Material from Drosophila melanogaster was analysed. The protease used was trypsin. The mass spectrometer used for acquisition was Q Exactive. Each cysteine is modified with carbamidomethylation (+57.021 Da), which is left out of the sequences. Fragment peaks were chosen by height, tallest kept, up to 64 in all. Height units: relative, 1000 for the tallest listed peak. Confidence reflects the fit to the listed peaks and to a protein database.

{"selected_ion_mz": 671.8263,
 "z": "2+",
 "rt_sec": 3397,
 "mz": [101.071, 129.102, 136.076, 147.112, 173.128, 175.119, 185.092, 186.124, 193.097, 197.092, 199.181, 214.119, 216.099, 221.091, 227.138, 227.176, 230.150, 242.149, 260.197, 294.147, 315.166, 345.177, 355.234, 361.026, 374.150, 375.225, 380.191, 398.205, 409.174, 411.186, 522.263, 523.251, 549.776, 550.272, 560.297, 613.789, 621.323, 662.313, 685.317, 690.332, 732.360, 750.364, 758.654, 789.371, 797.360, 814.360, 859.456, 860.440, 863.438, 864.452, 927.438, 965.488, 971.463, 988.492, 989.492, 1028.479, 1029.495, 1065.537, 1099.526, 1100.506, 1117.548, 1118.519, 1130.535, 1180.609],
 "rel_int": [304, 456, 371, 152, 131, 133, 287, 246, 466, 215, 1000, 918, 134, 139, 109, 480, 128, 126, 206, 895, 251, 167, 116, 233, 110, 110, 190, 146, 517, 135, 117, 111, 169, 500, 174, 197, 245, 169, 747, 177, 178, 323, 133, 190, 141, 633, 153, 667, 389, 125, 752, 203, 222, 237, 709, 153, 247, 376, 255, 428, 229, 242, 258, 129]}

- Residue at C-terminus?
  That is lysine (K).

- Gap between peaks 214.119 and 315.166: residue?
  The two peaks differ by 101.047; this matches threonine (T), residue mass 101.048.

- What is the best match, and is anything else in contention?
  VNTTLEYLDM[Oxidation]K
Est. probability: 90%

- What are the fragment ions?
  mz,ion
147.11,y1 +K
294.15,y2 +M[Oxidation]
409.17,y3 +D
522.26,y4 +L
685.32,y5 +Y
814.36,y6 +E
927.44,y7 +L
1028.48,y8 +T
214.12,b2 +VN
315.17,b3 +T
129.10,y1-H2O
230.15,y2-CH4SO
345.18,y3-CH4SO
621.32,y5-CH4SO
750.36,y6-CH4SO
1065.54,y9-CH4SO
613.79,y10-NH3++
197.09,b2-NH3
398.21,b4-H2O
186.12,a2
136.08,immonium Y

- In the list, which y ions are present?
  y1, y2, y3, y4, y5, y6, y7 and y8.